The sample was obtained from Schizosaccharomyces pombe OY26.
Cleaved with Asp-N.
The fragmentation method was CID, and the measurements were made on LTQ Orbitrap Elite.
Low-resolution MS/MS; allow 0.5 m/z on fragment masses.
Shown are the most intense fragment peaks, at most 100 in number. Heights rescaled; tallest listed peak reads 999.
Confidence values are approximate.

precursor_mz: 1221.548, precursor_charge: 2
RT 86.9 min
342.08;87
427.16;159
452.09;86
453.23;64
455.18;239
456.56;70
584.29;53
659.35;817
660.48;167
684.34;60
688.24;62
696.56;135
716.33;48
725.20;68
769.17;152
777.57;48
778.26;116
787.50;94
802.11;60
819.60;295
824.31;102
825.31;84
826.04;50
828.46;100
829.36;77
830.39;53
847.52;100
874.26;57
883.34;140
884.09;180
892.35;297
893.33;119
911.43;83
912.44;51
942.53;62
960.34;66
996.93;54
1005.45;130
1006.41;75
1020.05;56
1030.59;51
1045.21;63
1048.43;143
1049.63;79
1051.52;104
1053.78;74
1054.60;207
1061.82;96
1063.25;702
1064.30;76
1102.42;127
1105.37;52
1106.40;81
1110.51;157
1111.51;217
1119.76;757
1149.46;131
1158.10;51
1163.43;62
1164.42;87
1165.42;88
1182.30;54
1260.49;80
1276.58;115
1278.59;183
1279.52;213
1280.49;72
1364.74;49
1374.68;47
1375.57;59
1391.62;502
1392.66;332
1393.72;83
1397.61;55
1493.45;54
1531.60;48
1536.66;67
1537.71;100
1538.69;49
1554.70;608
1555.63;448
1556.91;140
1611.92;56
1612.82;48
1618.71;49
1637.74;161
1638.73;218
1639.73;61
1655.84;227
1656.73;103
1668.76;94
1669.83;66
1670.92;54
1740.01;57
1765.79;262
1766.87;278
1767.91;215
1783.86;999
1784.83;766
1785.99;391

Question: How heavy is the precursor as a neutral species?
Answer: In daltons, 2441.081, from (m/z − 1.00728) × 2.

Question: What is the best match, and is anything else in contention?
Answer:
  DGVDNSHVSHTELYTQPEDIW: near certain, 99%

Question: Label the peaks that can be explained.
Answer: 659.35 [y5+], 787.50 [y6+], 1051.52 [y8+], 1618.71 [y13+], 725.20 [b7+], 824.31 [b8+], 911.43 [b9+], 1048.43 [b10+], 1149.46 [b11+], 1278.59 [b12+], 1391.62 [b13+], 696.56 [b13++], 1554.70 [b14+], 1655.84 [b15+], 828.46 [b15++], 1783.86 [b16+], 1005.45 [b18++], 1063.25 [b19++], 1119.76 [b20++], 1276.58 [y10-NH3+], 1030.59 [b10-H2O+], 1260.49 [b12-H2O+], 1374.68 [b13-NH3+], 1536.66 [b14-H2O+], 1537.71 [b14-NH3+], 1637.74 [b15-H2O+], 1638.73 [b15-NH3+], 1765.79 [b16-H2O+], 883.34 [a9+], 1164.42 [y20++ or y9+], 660.48 [y5+ iso1], 912.44 [b9+ iso1], 1049.63 [b10+ iso1], 1392.66 [b13+ iso1], 1538.69 [b14-NH3+ iso1], 1555.63 [b14+ iso1], 1639.73 [b15-NH3+ iso1], 1656.73 [b15+ iso1], 1766.87 [b16-H2O+ iso1], 1784.83 [b16+ iso1]